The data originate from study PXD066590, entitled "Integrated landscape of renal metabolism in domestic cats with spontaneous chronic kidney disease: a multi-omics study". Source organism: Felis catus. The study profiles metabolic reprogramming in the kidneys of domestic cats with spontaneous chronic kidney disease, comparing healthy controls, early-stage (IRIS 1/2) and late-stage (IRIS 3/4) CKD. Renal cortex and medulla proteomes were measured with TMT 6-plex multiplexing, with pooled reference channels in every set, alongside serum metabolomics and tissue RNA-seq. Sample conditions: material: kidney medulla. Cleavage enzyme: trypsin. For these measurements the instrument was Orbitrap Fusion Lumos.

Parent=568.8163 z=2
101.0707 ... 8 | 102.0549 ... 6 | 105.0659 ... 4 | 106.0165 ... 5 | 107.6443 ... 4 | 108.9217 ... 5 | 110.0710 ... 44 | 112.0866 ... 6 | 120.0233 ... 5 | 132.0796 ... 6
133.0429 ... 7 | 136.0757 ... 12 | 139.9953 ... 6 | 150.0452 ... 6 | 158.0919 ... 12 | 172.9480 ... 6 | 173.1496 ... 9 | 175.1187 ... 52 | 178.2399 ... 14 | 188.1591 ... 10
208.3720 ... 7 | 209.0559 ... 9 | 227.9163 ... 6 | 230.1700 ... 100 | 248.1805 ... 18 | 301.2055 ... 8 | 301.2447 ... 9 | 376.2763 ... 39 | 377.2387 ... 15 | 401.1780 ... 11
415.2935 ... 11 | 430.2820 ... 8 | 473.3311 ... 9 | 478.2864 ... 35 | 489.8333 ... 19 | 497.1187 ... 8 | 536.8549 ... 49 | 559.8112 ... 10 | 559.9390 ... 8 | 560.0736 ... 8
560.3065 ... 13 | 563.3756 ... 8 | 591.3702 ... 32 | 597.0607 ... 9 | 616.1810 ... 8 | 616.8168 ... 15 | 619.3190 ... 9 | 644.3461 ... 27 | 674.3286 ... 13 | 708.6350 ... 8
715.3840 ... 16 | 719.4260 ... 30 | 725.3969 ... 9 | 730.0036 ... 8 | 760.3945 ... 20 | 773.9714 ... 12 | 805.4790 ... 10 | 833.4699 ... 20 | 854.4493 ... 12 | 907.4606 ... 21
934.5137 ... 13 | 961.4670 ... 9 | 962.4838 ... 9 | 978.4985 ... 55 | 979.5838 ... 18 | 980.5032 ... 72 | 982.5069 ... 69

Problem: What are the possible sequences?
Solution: [TMT6plex]-FTIQNER (confident)

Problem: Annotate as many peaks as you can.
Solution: 101.0707 = imm Q | 102.0549 = imm E | 112.0866 = imm R-NH3 | 158.0919 = y1-NH3 | 175.1187 = y1 | 230.1700 = cleaved tag | 377.2387 = b1 | 401.1780 = y3-NH3 | 478.2864 = b2 | 559.8112 = prec-H2O^2 | 560.3065 = prec-NH3^2 | 563.3756 = a3 | 591.3702 = b3 | 719.4260 = b4 | 760.3945 = y6 | 805.4790 = a5 | 833.4699 = b5

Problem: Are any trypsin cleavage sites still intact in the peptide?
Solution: No missed sites.

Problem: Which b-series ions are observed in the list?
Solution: b1, b2, b3, b4 and b5.